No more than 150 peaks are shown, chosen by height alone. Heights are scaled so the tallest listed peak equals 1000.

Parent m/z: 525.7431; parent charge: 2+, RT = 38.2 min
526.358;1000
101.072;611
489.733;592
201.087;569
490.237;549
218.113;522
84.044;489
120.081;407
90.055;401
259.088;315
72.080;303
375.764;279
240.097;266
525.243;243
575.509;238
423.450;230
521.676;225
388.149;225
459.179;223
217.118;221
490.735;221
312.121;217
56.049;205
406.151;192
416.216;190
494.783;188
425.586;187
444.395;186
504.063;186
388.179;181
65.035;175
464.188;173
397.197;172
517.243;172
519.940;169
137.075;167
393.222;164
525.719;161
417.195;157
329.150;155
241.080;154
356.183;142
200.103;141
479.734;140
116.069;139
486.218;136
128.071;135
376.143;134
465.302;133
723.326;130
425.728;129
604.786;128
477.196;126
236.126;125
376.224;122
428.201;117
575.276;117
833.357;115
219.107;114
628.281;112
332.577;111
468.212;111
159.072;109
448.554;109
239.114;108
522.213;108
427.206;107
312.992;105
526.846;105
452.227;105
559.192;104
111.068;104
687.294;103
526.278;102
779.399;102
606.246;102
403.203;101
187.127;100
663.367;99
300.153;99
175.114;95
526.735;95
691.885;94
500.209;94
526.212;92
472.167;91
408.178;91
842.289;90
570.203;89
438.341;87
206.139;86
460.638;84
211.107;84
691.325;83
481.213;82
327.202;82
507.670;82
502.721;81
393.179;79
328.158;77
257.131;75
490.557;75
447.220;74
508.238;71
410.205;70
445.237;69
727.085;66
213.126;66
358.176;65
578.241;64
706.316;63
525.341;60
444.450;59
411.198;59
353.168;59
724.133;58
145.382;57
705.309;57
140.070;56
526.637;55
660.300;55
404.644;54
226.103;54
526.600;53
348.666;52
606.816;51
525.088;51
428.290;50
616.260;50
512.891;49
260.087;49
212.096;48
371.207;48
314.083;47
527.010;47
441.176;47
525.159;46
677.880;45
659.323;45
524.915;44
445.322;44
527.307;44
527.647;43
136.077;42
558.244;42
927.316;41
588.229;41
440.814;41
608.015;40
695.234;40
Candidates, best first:
  EEFAEVQQA (0.98)
Modifications: none | Elemental formula: C45H67N11O18 | Precursor error: +4.8 ppm | Cleavages seen: 7 of 8 | Protein: Gas vesicle protein C (gvpC, Q02228) | Location: 15-23 | Organism: Haloferax mediterranei | Measured neutral mass: 1049.472 Da | Residues the ladder does not order: none
Matched peaks: {"72.08": "imm. V", "84.04": "imm. E-H2O", "90.06": "y1", "101.07": "imm. Q", "120.08": "imm. F", "200.10": "y2-H2O", "201.09": "y2-NH3", "218.11": "y2", "241.08": "b2-H2O", "259.09": "b2", "300.15": "AEV internal", "328.16": "y3-H2O", "329.15": "y3-NH3", "388.15": "b3-H2O", "406.15": "b3", "445.24": "y4", "447.22": "FAEV internal", "459.18": "b4-H2O", "477.20": "b4", "578.24": "a5", "588.23": "b5-H2O", "606.25": "b5", "628.28": "y6-NH3", "687.29": "b6-H2O", "705.31": "b6", "833.36": "b7"}

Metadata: The sample originates from Haloferax mediterranei ATCC 33500. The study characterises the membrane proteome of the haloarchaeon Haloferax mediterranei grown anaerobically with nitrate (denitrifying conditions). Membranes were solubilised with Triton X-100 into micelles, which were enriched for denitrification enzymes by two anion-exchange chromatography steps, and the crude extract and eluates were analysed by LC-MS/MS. The sample: strain: R-4 (ATCC 33500); material: membrane fraction (detergent micelles); genotype: wild type; treatment: anaerobic with 50 mM nitrate (denitrifying); time: 6 days anaerobic incubation; medium: 20% salt water with 0.5% yeast extract; extract: Triton X-100 solubilised membrane proteins; method: reversed-phase peptide LC, positive ESI QTOF, Auto MS/MS. The protease here was trypsin. Fragmented using CID.